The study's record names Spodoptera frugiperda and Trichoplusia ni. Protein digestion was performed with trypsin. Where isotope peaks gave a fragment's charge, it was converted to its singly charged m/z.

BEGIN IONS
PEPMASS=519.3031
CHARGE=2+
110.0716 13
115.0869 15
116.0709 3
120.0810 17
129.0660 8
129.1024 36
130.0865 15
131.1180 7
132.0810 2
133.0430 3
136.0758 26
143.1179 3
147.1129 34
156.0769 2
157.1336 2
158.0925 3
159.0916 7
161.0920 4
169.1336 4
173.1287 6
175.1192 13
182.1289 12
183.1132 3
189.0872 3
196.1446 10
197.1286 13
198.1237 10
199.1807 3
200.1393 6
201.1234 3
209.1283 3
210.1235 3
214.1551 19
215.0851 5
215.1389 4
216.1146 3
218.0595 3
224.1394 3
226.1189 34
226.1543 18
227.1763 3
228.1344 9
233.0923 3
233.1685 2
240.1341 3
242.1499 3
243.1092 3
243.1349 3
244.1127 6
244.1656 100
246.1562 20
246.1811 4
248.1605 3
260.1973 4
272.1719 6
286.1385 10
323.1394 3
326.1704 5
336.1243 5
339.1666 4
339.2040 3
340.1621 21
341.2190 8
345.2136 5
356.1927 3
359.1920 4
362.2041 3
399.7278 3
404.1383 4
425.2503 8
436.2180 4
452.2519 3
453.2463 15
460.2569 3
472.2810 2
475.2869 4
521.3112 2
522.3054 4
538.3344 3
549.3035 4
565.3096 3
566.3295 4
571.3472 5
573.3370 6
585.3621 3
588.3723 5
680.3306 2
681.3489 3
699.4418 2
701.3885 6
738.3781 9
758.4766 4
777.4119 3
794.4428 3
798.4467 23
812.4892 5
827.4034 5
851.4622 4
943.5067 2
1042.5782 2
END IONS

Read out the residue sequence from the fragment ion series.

Precursor m/z = 519.3031, charge = 2+, neutral mass = 1036.592 Da.

y series read C-terminus first; origin at water plus a proton (19.018):
y1 147.1129: +128.0951 = K
y2 244.1656: +97.0527 = P
y3 359.1920: +115.0264 = D
y4 472.2810: +113.0890 = L/I
y5 585.3621: +113.0811 = L/I
y7 812.4892: +227.1271 = maybe A + R, or L/I + N, or Q + V; order not shown
Between the last y ion and the whole peptide (MH+): 225.11 = maybe P + Q; order not shown

b series, reading in from the N-terminus, initial value a proton (1.007):
b2 226.1189: +225.1116 = maybe P + Q; order not shown
b3 340.1621: +114.0432 = N
b4 453.2463: +113.0842 = L/I
b5 566.3295: +113.0832 = L/I
b7 794.4428: +228.1133 = maybe D + L/I, or E + V; order not shown
Last b -> MH+ - H2O (whole peptide): 225.15 = maybe K + P; order not shown

Partial sequence: <225.1116>NLLLDPK. Leu and Ile weigh the same, so both are written L.

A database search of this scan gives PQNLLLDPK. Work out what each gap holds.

225.1116 = PQ (calculated 225.111)
Whole peptide: calculated 1036.592 Da, measured 1036.592.

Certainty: very likely
Could also be: PAGNIILDPK - long shot
Peaks accounted for under the best match: y1-H2O (129.1024); y1-NH3 (130.0865); y1 (147.1129); a2 (198.1237); b2 (226.1189); y2-H2O (226.1543); y2 (244.1656); b3-NH3 (323.1394); int. LDP (326.1704); b3 (340.1621); int. NLL (341.2190); int. QNL (356.1927); y3 (359.1920); a4 (425.2503); b4-NH3 (436.2180); b4 (453.2463); y4 (472.2810); a5 (538.3344); b5-NH3 (549.3035); b5 (566.3295); y5 (585.3621); b7-NH3 (777.4119); b7 (794.4428); y7 (812.4892)